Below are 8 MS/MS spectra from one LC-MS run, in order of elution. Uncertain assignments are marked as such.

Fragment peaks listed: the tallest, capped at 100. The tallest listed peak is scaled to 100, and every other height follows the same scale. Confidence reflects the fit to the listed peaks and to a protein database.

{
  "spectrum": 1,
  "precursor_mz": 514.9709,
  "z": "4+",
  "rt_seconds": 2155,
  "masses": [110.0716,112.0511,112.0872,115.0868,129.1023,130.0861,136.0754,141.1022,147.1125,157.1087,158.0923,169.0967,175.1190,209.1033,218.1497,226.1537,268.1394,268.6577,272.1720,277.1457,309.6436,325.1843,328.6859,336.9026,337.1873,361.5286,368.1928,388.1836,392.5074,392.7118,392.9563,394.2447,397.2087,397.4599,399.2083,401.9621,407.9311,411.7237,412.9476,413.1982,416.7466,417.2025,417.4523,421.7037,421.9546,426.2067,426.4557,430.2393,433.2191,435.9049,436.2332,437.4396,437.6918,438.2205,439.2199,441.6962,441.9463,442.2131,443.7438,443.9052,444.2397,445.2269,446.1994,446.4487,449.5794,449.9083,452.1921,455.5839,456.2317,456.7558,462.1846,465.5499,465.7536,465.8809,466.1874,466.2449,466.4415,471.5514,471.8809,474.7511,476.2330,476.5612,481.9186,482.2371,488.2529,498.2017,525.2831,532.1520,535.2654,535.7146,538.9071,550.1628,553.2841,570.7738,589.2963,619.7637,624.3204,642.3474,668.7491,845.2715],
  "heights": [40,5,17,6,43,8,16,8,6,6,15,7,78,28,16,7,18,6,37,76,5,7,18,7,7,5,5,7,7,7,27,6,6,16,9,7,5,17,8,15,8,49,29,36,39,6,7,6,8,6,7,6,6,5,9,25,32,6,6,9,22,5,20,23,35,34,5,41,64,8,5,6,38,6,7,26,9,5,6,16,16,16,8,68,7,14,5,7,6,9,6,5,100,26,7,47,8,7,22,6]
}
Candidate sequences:
1. HAS(ph)SSPES(ph)PKPAPAPGSHR (uncertain, 45%)
2. HASSS(ph)PES(ph)PKPAPAPGSHR (outside chance, 30%)
3. HASS(ph)SPES(ph)PKPAPAPGSHR (outside chance, 15%)
4. HAS(ph)SS(ph)PESPKPAPAPGSHR (outside chance, 5%)
Positional isomers that this scan does not fully resolve.
Neutral mass: 2055.854 Da
Annotation under the best match: imm(H) 110.0716, imm(R-NH3) 112.0872, y1-H2O 157.1087, y1-NH3 158.0923, y1 175.1190, b2 209.1033, y5-H2O++ 268.1394, y5++ 277.1457, PAPA internal 337.1873, PKPA internal 394.2447, y3 399.2083, y9-H2O++ 436.2332, y4-H2O 438.2205, b5-H3PO4 452.1921, y4 456.2317, b5-H2O 532.1520, b10-H3PO4++ 535.7146, b5 550.1628, y5 553.2841, b12-H3PO4++ 619.7637, y6 624.3204, b12++ 668.7491

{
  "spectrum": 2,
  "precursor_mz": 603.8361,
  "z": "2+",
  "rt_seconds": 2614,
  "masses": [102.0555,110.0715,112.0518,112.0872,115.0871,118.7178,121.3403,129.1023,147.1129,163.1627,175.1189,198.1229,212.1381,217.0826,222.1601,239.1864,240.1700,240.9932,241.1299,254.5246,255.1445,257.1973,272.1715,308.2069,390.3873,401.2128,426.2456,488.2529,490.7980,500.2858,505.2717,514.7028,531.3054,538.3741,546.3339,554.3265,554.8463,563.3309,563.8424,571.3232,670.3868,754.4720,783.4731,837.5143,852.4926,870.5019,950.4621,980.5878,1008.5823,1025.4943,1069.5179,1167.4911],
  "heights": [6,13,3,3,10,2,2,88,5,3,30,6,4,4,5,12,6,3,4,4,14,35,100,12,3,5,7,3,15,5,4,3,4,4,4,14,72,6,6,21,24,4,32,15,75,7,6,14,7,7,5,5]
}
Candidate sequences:
1. KKS(ph)IVAVEPR (secure, 99%)
Modifications: phosphorylation on S3 | Molecular formula: C50H92N15O17P | Bonds covered: 8 of 9 | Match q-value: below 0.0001 | Neutral mass: 1205.658 Da
Annotation: imm(E) 102.0555, imm(R-NH3) 112.0872, y1 175.1189, b2-H2O 239.1864, b2-NH3 240.1700, y2-NH3 255.1445, b2 257.1973, y2 272.1715, y3 401.2128, y9-H3PO4++ 490.7980, y4 500.2858, b5-H3PO4 538.3741, p-H3PO4++ 554.8463, y5 571.3232, y6 670.3868, y7 783.4731, b8-H3PO4 837.5143, y8-H3PO4 852.4926, y8 950.4621, y9-H3PO4 980.5878

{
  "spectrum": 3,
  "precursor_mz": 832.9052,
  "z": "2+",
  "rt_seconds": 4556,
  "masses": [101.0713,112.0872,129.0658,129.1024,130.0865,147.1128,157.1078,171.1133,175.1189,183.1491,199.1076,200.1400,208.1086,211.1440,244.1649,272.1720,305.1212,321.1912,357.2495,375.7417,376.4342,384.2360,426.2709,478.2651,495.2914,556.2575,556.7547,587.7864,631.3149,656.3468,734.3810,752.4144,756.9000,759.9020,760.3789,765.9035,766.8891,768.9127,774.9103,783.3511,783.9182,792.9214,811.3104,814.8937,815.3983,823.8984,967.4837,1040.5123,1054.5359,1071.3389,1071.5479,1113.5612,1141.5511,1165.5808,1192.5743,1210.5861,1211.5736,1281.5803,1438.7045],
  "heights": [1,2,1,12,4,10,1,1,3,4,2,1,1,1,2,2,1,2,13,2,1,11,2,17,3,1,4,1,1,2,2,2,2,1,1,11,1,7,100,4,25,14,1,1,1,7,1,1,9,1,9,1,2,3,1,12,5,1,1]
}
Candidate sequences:
1. RINPPSSGGTSSS(ph)PIK (probable, 90%)
Modifications: phosphorylation on S13 | Molecular formula: C66H114N21O27P | Bonds covered: 7 of 15 | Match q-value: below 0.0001 | Neutral mass: 1663.796 Da
Annotation: imm(R-NH3) 112.0872, y1-H2O 129.1024, y1-NH3 130.0865, y1 147.1128, y3 357.2495, b3 384.2360, y4-H3PO4 426.2709, b7-H2O 734.3810, b7 752.4144, p-H3PO4++ 783.9182, p-H2O++ 823.8984, b10 967.4837, b11 1054.5359, a12 1113.5612, b12 1141.5511, b13-H3PO4 1210.5861, y13 1281.5803

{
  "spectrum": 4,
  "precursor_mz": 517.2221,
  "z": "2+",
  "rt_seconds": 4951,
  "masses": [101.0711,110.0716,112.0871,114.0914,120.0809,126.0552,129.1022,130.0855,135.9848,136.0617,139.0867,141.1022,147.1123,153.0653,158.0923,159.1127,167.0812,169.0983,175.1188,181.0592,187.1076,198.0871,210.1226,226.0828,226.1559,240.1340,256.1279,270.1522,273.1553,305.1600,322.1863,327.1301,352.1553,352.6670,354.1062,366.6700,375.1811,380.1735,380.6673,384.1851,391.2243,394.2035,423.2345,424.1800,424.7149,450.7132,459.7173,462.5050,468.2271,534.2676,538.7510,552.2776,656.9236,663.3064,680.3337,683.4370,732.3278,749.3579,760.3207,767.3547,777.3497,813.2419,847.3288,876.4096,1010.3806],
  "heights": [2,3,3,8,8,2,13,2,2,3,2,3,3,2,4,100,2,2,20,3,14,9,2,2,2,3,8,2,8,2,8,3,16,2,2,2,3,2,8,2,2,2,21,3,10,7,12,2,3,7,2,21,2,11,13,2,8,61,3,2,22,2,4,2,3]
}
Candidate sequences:
1. SVS(ph)QETFR (secure, 99%)
Modifications: phosphorylation on S3 | Molecular formula: C40H65N12O18P | Bonds covered: 6 of 7 | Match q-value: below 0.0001 | Neutral mass: 1032.430 Da
Annotation: imm(Q) 101.0711, imm(R-NH3) 112.0871, imm(F) 120.0809, y1-NH3 158.0923, a2 159.1127, b2-H2O 169.0983, y1 175.1188, b2 187.1076, b3-H3PO4 256.1279, y2-NH3 305.1600, y2 322.1863, b3 354.1062, y6-H3PO4++ 375.1811, b4-H3PO4 384.1851, y3 423.2345, y7-H3PO4++ 424.7149, p-H3PO4++ 468.2271, y4-H2O 534.2676, y4 552.2776, y5-NH3 663.3064, y5 680.3337, y6-H3PO4 749.3579, y6 847.3288

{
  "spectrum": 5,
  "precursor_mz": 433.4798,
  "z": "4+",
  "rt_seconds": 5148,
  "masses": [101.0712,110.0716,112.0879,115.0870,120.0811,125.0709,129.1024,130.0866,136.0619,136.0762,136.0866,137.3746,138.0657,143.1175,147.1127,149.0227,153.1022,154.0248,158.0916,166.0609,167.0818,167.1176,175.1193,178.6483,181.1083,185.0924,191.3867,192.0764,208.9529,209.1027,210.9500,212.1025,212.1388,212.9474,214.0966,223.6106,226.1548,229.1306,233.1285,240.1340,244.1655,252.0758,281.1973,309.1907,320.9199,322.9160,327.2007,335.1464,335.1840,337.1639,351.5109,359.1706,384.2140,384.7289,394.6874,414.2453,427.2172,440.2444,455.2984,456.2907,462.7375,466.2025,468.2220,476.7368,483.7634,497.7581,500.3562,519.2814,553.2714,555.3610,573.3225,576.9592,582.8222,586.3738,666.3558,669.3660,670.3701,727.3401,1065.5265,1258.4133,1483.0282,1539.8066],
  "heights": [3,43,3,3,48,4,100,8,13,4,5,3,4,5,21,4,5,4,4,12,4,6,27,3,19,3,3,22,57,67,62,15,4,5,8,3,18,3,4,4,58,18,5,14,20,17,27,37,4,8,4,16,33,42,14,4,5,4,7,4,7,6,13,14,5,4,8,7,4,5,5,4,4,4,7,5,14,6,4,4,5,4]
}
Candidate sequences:
1. AHQEKPNFIIKT(ph)PK (secure, 99%)
Modifications: phosphorylation on T12 | Molecular formula: C76H124N21O23P | Bonds covered: 8 of 13 | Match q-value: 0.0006 | Neutral mass: 1729.890 Da
Annotation: imm(Q) 101.0712, imm(H) 110.0716, imm(F) 120.0811, y1-H2O 129.1024, y1-NH3 130.0866, y1 147.1127, a2 181.1083, b2 209.1027, y2-H2O 226.1548, y2 244.1655, y3-H3PO4 327.2007, b3 337.1639, PNF internal 359.1706, b7-NH3++ 394.6874, y4-H3PO4 455.2984, b4 466.2025, b8-NH3++ 468.2220, b8++ 476.7368, y4 553.2714, y5 666.3558

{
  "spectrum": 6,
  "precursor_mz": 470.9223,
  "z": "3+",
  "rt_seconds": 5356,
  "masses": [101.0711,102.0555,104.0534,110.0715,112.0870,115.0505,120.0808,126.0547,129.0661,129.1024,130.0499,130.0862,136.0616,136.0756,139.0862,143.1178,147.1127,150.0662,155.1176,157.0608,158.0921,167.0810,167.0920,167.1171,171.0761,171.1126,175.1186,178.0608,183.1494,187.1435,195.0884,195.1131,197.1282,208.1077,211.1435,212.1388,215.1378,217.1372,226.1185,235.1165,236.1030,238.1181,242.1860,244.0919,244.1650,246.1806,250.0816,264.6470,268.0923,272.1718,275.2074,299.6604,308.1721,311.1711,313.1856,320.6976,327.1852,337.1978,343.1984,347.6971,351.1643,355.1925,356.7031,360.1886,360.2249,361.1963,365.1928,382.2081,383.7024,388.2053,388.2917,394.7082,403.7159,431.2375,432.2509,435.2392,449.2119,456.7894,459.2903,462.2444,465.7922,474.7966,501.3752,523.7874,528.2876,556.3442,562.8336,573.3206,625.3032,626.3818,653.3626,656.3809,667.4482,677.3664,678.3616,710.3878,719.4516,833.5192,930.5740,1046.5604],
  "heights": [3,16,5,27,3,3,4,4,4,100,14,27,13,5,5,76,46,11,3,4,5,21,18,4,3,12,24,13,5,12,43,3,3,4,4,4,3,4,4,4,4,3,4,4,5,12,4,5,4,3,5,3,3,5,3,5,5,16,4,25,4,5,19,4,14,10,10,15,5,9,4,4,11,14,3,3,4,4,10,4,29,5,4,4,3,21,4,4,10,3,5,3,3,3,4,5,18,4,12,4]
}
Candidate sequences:
1. GLGHPPSS(ph)PLLKK (favoured, 75%)
2. GLGHPPS(ph)SPLLKK (outside chance, 25%)
Positional isomers that this scan does not fully resolve.
Neutral mass: 1409.745 Da
Annotation under the best match: imm(H) 110.0715, y1-H2O 129.1024, y1-NH3 130.0862, a2 143.1178, y1 147.1127, b2 171.1126, y2 275.2074, LGH internal 308.1721, a4 337.1978, b4 365.1928, y3 388.2917, b5 462.2444, y9-H3PO4++ 474.7966, y4 501.3752, y9++ 523.7874, y6-H3PO4 667.4482, y12++ 677.3664, y9 1046.5604

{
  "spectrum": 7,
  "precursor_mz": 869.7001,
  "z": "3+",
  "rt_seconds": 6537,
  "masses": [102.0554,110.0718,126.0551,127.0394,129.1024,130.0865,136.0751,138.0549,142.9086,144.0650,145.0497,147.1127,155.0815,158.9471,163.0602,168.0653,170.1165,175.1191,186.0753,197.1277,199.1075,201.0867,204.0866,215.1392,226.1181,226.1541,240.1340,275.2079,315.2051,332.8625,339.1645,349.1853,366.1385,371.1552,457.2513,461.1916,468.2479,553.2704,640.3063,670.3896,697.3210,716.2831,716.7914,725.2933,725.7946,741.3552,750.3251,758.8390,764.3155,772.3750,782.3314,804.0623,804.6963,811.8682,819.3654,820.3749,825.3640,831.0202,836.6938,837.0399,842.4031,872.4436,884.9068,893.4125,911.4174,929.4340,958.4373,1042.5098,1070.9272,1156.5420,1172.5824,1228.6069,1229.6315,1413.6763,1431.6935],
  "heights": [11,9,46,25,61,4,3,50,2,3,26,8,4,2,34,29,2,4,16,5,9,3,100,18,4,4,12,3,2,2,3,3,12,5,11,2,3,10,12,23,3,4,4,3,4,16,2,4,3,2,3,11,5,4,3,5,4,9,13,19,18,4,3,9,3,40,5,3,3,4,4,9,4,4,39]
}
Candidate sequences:
1. EIKDS(ph)TSQHDDDNISTTSGFSSR (uncertain, 50%)
2. EIKDSTS(ph)QHDDDNISTTSGFSSR (outside chance, 25%)
3. EIKDST(ph)SQHDDDNISTTSGFSSR (outside chance, 15%)
Positional isomers that this scan does not fully resolve.
Neutral mass: 2606.078 Da
Annotation under the best match: a1 102.0554, imm(H) 110.0718, y1 175.1191, a2 215.1392, y3 349.1853, b4-H2O 468.2479, y5 553.2704, y6 640.3063, y7 741.3552, p-H3PO4+++ 837.0399, y8 842.4031, y9-H2O 911.4174, y9 929.4340, y10 1042.5098

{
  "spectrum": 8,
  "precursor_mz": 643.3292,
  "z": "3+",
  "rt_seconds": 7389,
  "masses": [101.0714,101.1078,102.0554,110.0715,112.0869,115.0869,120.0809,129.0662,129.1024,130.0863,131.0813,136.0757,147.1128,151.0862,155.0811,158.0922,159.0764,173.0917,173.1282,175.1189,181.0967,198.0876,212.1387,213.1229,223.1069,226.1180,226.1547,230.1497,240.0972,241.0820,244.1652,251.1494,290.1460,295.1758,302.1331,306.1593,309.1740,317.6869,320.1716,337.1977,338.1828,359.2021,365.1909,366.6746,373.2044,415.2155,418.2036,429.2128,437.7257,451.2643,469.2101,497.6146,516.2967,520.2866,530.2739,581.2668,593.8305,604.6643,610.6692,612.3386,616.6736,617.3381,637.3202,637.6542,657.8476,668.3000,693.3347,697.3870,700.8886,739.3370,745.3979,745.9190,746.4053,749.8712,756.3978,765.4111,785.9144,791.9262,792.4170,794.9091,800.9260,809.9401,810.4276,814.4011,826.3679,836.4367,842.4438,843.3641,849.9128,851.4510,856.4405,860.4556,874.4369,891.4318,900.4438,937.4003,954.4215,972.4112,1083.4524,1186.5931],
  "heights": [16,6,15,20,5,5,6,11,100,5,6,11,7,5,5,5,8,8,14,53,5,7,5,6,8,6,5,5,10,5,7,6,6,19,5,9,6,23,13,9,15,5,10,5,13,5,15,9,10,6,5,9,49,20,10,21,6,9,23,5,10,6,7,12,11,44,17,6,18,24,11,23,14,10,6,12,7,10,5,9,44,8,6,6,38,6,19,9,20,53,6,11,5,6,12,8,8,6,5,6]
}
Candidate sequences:
1. KTAEISSTALRSS(ph)PIMR (favoured, 65%)
2. KTAEISSTALRS(ph)SPIMR (outside chance, 10%)
3. KTAEIS(ph)STALRSSPIMR (outside chance, 10%)
4. KTAEISS(ph)TALRSSPIMR (outside chance, 5%)
Positional isomers that this scan does not fully resolve.
Neutral mass: 1926.966 Da
Annotation under the best match: a1 101.1078, imm(E) 102.0554, imm(R-NH3) 112.0869, y1-NH3 158.0922, y1 175.1189, b2-H2O 212.1387, b2-NH3 213.1229, b2 230.1497, TAE internal 302.1331, y2 306.1593, TAEI internal 415.2155, y4 516.2967, p-H3PO4+++ 610.6692, b6-H2O 612.3386, p-H2O+++ 637.3202, p-NH3+++ 637.6542, b13-H3PO4++ 657.8476, y12++ 693.3347, y13-H3PO4++ 700.8886, y13++ 749.8712, y14-H3PO4++ 765.4111, y15-H3PO4++ 800.9260, y14++ 814.4011, y15++ 849.9128, y16-H3PO4++ 851.4510, y16-H2O++ 891.4318, y16++ 900.4438

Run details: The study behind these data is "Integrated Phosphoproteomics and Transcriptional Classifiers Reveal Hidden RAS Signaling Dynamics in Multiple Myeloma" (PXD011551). The sample material stems from Homo sapiens. The protease here was trypsin. Instrument = Q Exactive Plus; fragmentation = HCD.